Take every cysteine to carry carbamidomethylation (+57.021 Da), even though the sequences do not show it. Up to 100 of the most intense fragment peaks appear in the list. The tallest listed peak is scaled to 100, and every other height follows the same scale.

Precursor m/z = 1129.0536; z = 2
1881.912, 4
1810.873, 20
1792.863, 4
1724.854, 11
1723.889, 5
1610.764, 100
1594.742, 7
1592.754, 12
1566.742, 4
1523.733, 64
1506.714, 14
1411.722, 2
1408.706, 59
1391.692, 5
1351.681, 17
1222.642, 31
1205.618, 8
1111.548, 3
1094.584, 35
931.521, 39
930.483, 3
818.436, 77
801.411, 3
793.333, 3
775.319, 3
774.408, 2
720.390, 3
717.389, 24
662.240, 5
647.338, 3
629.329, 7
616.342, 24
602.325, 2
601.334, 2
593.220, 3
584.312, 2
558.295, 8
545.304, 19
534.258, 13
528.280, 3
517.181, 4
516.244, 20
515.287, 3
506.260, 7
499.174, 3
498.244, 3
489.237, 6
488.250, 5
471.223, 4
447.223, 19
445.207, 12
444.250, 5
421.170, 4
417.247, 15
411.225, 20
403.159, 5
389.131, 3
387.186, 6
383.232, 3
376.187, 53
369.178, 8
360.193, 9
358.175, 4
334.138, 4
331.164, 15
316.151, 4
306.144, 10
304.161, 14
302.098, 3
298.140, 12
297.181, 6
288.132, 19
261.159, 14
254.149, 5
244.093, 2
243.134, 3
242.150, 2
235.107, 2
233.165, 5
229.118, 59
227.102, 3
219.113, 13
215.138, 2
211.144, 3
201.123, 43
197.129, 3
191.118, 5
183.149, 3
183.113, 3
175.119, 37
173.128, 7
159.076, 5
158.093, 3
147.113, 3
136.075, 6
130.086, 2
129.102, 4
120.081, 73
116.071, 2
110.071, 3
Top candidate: DLFASLSN(+0.98)GEQYITTAQLER (prob. 99%)
Modifications: deamidation on N8
Calculated monoisotopic mass: 2256.0910 Da
Matched intensity: 82%
Bonds covered: 18 of 19
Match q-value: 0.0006
Marked peaks: 120.081: immonium F, 136.075: immonium Y, 158.093: y1-17, 159.076: int AS, 175.119: y1, 191.118: int FA-28, 197.129: int IT-18, 201.123: a2, 215.138: int IT, 219.113: int FA, 229.118: b2, 233.165: int LF-28, 242.150: int QL, 243.134: int LE, 261.159: int LF, 288.132: int FAS-18, 298.140: int LSN(+0.98)-18, 302.098: int N(+0.98)GE, 304.161: y2, 306.144: int FAS, 316.151: int LSN(+0.98), 358.175: b3-18, 376.187: b3, 389.131: int SN(+0.98)GE, 403.159: int EQY-18, 417.247: y3, 421.170: int EQY, 447.223: b4, 506.260: a5, 516.244: b5-18, 528.280: y4-17, 534.258: b5, 545.304: y4, 616.342: y5, 629.329: b6-18, 647.338: b6, 717.389: y6, 801.411: y7-17, 818.436: y7, 931.521: y8, 1094.584: y9, 1205.618: y10-17, 1222.642: y10, 1351.681: y11, 1408.706: y12, 1506.714: y13-17, 1523.733: y13, 1592.754: y14-18, 1610.764: y14, 1792.863: y16-18, 1810.873: y16, 1881.912: y17

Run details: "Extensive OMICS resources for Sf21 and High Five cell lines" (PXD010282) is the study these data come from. The study covers Spodoptera frugiperda and Trichoplusia ni. Experimental condition: strain: Sf21; material: cells; extract: tryptic peptides, high pH reversed-phase prefractionated; method: MaxQuant Andromeda peak list, HCD FTMS. Peptides were produced with trypsin as the protease. These are deconvoluted peaks, so an ion of higher charge, the precursor included, can appear at its 1+ m/z.